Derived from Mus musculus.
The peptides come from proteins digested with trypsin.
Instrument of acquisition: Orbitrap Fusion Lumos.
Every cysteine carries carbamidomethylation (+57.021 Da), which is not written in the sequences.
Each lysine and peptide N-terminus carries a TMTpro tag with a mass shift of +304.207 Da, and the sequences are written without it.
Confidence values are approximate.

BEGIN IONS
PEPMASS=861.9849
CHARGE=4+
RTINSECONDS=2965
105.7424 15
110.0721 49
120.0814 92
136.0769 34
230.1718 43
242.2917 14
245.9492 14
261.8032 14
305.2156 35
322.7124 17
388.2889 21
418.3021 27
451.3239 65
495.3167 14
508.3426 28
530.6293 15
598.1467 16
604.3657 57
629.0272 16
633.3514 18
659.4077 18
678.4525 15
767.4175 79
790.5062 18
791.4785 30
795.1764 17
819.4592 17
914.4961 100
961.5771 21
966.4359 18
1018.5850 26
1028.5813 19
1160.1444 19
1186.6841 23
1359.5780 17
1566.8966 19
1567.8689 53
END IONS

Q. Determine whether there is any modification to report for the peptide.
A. Negative.

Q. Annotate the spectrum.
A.
- 451.3239: y1 +K
- 508.3426: y2 +G
- 678.4525: y4 +GL
- 961.5771: y7 +PGE
- 1018.5850: y8 +G
- 1186.6841: y10 +PA
- 629.0272: y13^3 +HEK
- 1160.1444: y17^2
- 418.3021: b1 +L
- 604.3657: b3 +AD
- 767.4175: b4 +Y
- 914.4961: b5 +F
- 659.4077: internal-EKP
- 110.0721: imm. H
- 120.0814: imm. F
- 136.0769: imm. Y
- 305.2156: whole tag

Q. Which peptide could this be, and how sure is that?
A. {"LADYFIVVGYDHEKPAGPGEGLGK": "99%"}